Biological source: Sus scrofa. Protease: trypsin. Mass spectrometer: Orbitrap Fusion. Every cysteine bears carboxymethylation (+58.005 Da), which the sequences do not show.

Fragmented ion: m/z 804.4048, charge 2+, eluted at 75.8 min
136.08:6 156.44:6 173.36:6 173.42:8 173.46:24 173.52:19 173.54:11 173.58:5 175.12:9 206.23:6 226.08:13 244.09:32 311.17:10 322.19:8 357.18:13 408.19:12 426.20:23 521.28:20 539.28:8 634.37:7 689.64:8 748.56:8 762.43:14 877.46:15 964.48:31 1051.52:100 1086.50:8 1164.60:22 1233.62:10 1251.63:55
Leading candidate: ENISISSDQLAQFR 0.99
PTMs: none
Precursor error: -0.0 ppm
Share of listed intensity explained: 74%
Cleavages seen: 11 of 13
Residues the ladder does not order: E1-N2, A11-Q12
Fragment matches: 175.12 [y1] | 322.19 [y2] | 521.28 [y4] | 634.37 [y5] | 762.43 [y6] | 877.46 [y7] | 964.48 [y8] | 1051.52 [y9] | 1164.60 [y10] | 1251.63 [y11] | 244.09 [b2] | 357.18 [b3] | 1233.62 [y11-18] | 226.08 [b2-18] | 426.20 [b4-18] | 539.28 [b5-18]